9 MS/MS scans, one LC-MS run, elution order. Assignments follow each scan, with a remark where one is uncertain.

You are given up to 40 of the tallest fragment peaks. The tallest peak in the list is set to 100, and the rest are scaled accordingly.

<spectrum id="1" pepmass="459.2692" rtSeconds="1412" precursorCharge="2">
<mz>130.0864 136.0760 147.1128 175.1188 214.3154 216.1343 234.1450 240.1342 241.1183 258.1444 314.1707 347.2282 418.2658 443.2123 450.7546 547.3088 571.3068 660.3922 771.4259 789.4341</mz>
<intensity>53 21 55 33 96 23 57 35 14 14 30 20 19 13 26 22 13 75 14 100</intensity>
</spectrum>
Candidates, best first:
* EKIQ[Deamidated]TGLK 50%
* EKLDTIAK 50%
More than one sequence is compatible with the scan.
Annotation for the leading candidate: y6 (660.3922); y1 (147.1128); y1-NH3 (130.0864); b2-H2O (240.1342); precursor-NH3++ (450.7546); y5 (547.3088); y4 (418.2658); b7 (771.4259); b2 (258.1444); b2-NH3 (241.1183)

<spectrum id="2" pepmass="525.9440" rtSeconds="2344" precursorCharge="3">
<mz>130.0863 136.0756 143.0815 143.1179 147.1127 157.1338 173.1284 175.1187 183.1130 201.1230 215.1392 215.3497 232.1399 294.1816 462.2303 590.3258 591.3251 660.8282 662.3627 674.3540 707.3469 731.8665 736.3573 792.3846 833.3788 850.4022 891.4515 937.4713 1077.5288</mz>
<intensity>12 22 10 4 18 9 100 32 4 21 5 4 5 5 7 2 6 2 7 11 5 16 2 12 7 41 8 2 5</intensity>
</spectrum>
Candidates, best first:
* AAIN[Deamidated]KWVSN[Deamidated]KTEGR 90%
PTMs: deamidation on N4 and deamidation on N9
Taxon: Homo sapiens
Annotation: y1 (175.1187); y7 (792.3846); b2 (143.0815); y8 (891.4515); y4 (462.2303); y2 (232.1399); y9 (1077.5288); y11++ (660.8282); y5 (590.3258)

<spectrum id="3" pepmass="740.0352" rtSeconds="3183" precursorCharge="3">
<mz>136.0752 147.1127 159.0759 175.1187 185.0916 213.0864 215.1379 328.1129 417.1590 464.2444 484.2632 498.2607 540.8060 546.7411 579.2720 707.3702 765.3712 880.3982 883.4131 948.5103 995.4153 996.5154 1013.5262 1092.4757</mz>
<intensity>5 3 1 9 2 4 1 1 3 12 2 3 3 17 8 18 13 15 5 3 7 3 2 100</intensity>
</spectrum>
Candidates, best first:
* Q[Deamidated]TEGKIQNLLPDDSVDSTTR 50%
* QTEGKIQN[Deamidated]LLPDDSVDSTTR 30%
* QTEGKIQ[Deamidated]NLLPDDSVDSTTR 5%
Taxon: Homo sapiens
Annotation for the leading candidate: y10 (1092.4757); y10++ (546.7411); y8 (880.3982); y7 (765.3712); y4 (464.2444); y1 (175.1187); y5 (579.2720); y9 (995.4153); b8-NH3 (883.4131); b2-H2O (213.0864); b4 (417.1590); b9-H2O++ (498.2607); b9 (1013.5262); PDD internal (328.1129)

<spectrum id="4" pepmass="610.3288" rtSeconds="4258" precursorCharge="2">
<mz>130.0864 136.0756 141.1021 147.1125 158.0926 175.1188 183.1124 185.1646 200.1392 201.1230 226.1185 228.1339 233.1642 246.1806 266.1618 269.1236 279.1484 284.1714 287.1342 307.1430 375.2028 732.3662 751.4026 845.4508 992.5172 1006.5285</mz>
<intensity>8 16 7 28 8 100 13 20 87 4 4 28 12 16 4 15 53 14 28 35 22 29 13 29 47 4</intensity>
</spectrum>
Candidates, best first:
* NLFLSN[Deamidated]VFHK 90%
PTMs: deamidation on N6
Taxon: Homo sapiens
Annotation: a2 (200.1392); y8 (992.5172); y6 (732.3662); y7 (845.4508); b2 (228.1339); y1 (147.1125); b3 (375.2028); y2 (284.1714); LS-H2O internal (183.1124); y1-NH3 (130.0864); LS internal (201.1230); y2-H2O (266.1618)

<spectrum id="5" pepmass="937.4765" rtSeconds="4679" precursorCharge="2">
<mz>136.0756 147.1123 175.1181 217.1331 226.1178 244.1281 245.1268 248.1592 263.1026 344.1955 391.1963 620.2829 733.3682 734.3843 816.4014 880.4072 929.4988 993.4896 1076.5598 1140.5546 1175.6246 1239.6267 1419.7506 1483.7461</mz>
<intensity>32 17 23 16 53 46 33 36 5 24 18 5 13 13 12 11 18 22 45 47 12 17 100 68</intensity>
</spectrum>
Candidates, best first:
* FN[Deamidated]KPFVFLM[Oxidation]IEQN[Deamidated]TK 90%
* FN[Deamidated]KPFVFLM[Oxidation]IEQ[Deamidated]NTK 10%
The peaks do not settle the modification site.
PTMs: deamidation on N2, oxidation on M9 and deamidation on N13
Taxon: Homo sapiens
Annotation for the leading candidate: y12-CH4SO (1419.7506); y12 (1483.7461); y9 (1140.5546); y9-CH4SO (1076.5598); y2 (248.1592); PFV internal (344.1955); y8 (993.4896); b3 (391.1963); y1 (147.1123); y10 (1239.6267); b6 (734.3843); y6 (733.3682); y10-CH4SO (1175.6246); y7-CH4SO (816.4014); y7 (880.4072); b2 (263.1026); y5 (620.2829)

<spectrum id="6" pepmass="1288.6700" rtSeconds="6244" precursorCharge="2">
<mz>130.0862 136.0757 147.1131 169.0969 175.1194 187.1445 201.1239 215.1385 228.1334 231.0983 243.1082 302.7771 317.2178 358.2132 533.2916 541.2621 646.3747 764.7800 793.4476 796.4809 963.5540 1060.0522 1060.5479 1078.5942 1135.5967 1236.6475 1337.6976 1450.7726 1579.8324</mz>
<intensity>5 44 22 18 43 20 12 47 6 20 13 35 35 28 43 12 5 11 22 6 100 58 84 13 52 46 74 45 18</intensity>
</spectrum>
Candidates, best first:
* TLNQPDSQLQLTTGN[Deamidated]GLFLSEGLK selected as M+1 80%
* TLNQPDSQLQ[Deamidated]LTTGN[Deamidated]GLFLSEGLK 5%
* other 15%
Either deamidation, or the instrument picked a heavier isotope.
Taxon: Homo sapiens
Annotation for the leading candidate: y9 (963.5540); y20++ isotope (1060.5479); y13 (1337.6976); y20++ (1060.0522); y11 (1135.5967); b2 (215.1385); y12 (1236.6475); y14 (1450.7726); y5 (533.2916); y3 (317.2178); y1 (147.1131); y7 (793.4476); a2 (187.1445); NQ internal (243.1082); y10 (1078.5942); PDSQL internal (541.2621); LS internal (201.1239); LN internal (228.1334); y1-NH3 (130.0862); y6 (646.3747)

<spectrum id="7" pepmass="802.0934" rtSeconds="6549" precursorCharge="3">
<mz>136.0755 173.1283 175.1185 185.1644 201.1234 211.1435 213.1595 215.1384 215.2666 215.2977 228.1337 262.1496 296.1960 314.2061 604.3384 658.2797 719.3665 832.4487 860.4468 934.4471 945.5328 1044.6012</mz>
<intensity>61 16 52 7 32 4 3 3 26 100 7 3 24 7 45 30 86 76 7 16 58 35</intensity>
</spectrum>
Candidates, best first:
* LSLLEEPGN[Deamidated]GTFTVILN[Deamidated]QLTSR 75%
* other 25%
Annotation: y6 (719.3665); y7 (832.4487); y8 (945.5328); y1 (175.1185); y5 (604.3384); y9 (1044.6012); b2 (201.1234); b3-H2O (296.1960); a2 (173.1283); VI-CO internal (185.1644); b3 (314.2061); y16++ (860.4468); LT internal (215.1384); y2 (262.1496); VI internal (213.1595)

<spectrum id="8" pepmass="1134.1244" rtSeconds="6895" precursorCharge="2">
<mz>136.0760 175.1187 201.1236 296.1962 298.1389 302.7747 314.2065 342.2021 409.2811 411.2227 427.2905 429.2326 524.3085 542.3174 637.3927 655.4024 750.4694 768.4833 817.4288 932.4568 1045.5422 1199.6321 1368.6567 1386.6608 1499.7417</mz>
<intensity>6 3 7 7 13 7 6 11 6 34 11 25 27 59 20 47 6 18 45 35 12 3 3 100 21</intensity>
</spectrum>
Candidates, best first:
* DLSLLILLPEDIN[Deamidated]GLEQ[Deamidated]LEK 90%
PTMs: deamidation on N13 and deamidation on Q17
Taxon: Homo sapiens
Annotation: y12 (1386.6608); b5 (542.3174); b6 (655.4024); y7 (817.4288); y8 (932.4568); b4-H2O (411.2227); b5-H2O (524.3085); b4 (429.2326); y13 (1499.7417); b6-H2O (637.3927); b7 (768.4833); b3-H2O (298.1389); y9 (1045.5422); LSLL internal (427.2905); LSL-H2O internal (296.1962); a2 (201.1236); b7-H2O (750.4694); LSL internal (314.2065); y12-H2O (1368.6567)

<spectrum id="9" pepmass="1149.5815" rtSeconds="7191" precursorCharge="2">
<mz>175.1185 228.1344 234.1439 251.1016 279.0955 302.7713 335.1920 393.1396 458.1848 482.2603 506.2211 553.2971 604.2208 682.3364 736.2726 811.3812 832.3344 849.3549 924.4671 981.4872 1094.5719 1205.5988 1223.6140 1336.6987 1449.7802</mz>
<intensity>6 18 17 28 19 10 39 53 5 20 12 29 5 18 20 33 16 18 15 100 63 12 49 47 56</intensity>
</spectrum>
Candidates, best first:
* DYNLN[Deamidated]DILLQ[Deamidated]LGIEEAFTSK 98%
PTMs: deamidation on N5 and deamidation on Q10
Taxon: Homo sapiens
Annotation: y9 (981.4872); y10 (1094.5719); y13 (1449.7802); b3 (393.1396); y11 (1223.6140); y12 (1336.6987); y3 (335.1920); y7 (811.3812); y5 (553.2971); a2 (251.1016); y4 (482.2603); b6 (736.2726); b2 (279.0955); y6 (682.3364); b7 (849.3549); NL internal (228.1344); y2 (234.1439); b7-NH3 (832.3344); y8 (924.4671); b4 (506.2211); y11-H2O (1205.5988); NLN[Deamidated]D internal (458.1848); b5-NH3 (604.2208)

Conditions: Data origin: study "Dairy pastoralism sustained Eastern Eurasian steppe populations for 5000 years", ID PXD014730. The sample under study is from Homo sapiens. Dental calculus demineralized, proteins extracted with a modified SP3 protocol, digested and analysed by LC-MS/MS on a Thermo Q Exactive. Enzymatic digestion was performed using trypsin. For these measurements the instrument was Q Exactive.